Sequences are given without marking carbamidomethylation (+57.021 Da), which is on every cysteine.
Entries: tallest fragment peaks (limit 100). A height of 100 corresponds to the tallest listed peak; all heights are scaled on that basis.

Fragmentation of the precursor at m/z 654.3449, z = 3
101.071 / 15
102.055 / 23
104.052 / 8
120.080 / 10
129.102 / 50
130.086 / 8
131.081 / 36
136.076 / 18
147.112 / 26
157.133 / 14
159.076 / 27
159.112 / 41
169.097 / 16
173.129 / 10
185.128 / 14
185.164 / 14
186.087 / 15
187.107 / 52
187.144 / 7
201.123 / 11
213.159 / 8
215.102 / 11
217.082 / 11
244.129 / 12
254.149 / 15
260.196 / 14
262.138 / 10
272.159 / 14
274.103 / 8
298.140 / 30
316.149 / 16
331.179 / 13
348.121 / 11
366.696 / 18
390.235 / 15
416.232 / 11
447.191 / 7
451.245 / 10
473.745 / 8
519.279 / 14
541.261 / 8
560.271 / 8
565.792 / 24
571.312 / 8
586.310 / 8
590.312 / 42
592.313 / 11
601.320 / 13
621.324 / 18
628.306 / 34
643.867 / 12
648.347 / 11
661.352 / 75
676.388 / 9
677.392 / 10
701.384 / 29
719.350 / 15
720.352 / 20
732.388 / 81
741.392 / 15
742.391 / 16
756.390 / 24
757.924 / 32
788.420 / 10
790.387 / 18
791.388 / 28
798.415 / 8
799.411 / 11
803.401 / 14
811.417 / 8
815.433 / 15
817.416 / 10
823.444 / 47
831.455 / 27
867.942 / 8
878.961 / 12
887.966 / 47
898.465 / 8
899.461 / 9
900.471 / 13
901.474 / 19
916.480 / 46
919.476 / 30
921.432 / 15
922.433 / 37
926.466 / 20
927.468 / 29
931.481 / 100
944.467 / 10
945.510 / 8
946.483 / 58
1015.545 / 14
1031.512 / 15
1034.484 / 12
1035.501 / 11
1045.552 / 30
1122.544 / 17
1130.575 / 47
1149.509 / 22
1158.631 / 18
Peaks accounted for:
  102.06 immonium E
  104.05 immonium M
  129.10 y1-H2O
  130.09 y1-NH3
  147.11 y1
  159.11 a2
  169.10 b2-H2O
  185.16 internal LV-CO
  187.11 b2
  213.16 internal LV
  215.10 internal VD
  217.08 internal SE
  244.13 y2-H2O
  262.14 y2
  298.14 b3-H2O
  316.15 b3
  331.18 y6^2
  348.12 internal SEM
  366.70 y7^2
  390.24 y3
  416.23 y8^2
  447.19 b4
  473.75 y9^2
  519.28 y4
  560.27 b5
  565.79 b10^2
  571.31 y11-NH3^2
  590.31 y5
  592.31 y16^3
  621.32 y17^3
  643.87 y12^2
  648.35 prec-H2O^3
  661.35 y6
  701.38 y13^2
  732.39 y7
  757.92 y14^2
  803.40 b7
  823.44 y15^2
  831.46 y8
  878.96 y16-H2O^2
  887.97 y16^2
  898.47 b8-H2O
  899.46 b8-NH3
  916.48 b8
  931.48 y17^2
  946.48 y9
  1015.55 b9
  1045.55 y10
  1130.58 b10
  1158.63 y11
Leading candidate: VSEMIDKLVDVAAAEKDK
Match confidence: very high
Elemental formula: C84H145N21O30S
Calculated monoisotopic mass: 1960.0187 Da
Mass error: -3.0 ppm
Intensity explained: 62%
Bond coverage: 17 of 17
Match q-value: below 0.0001
Measured neutral mass: 1960.013 Da
Stretches of unproven order: none
Likely interfering peptide: RIDNEIGQINQSLTDLK, 3+, precursor 653.01. Ions: y2 260.20, b5 628.31, y6 676.39, b6 741.39, b7 798.42, b8 926.47

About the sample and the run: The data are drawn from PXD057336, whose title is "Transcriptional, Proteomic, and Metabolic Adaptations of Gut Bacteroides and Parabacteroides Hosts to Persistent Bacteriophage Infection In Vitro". The digesting enzyme was trypsin. Fragmentation by HCD; spectra measured on Orbitrap Exploris 480.